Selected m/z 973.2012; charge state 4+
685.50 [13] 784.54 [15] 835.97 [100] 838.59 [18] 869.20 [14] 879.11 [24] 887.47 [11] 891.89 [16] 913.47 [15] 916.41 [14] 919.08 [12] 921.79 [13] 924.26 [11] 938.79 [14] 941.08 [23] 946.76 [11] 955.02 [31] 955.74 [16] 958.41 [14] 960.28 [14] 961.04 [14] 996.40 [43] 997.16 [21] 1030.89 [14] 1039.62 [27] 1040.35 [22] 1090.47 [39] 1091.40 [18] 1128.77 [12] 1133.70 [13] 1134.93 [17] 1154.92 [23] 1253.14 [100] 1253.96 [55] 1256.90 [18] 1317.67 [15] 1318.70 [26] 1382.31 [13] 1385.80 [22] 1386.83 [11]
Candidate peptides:
1. EEEPAEVETLEEPVETSPVDEQ(deam)AAM(ox)PVEVPEQHAK (tentative, 45%)
2. EEEPAEVETLEEPVETSPVDEQAAM(ox)PVEVPEQ(deam)HAK (speculative, 30%)
The doubt is over which residue is modified.
Neutral mass: 3888.776 Da
Annotated peaks for the first candidate:
685.50	b6+
784.54	b7+
835.97	y23+++
879.11	y24+++
913.47	b8+
941.08	b17-H2O++
996.40	y18++
1040.35	y19++
1090.47	y20++
1133.70	y10+
1253.14	y23++
1256.90	b11+
1317.67	y24++
1382.31	y25++
1385.80	b12+
1386.83	b12+ isotope

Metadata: Species: Selaginella moellendorffii. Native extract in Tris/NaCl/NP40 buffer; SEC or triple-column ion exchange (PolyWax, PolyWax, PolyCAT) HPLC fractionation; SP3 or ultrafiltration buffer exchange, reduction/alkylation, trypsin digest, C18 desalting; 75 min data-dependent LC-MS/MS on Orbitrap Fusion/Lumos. Conditions of this sample: run type: fraction series; material: green tissue; extract: native protein extract, size exclusion chromatography; fraction: SEC fraction 04. The proteins were cleaved with trypsin. The mass spectrometer was Orbitrap Fusion Lumos. Fragments were measured at unit resolution, so match them within 0.5 m/z.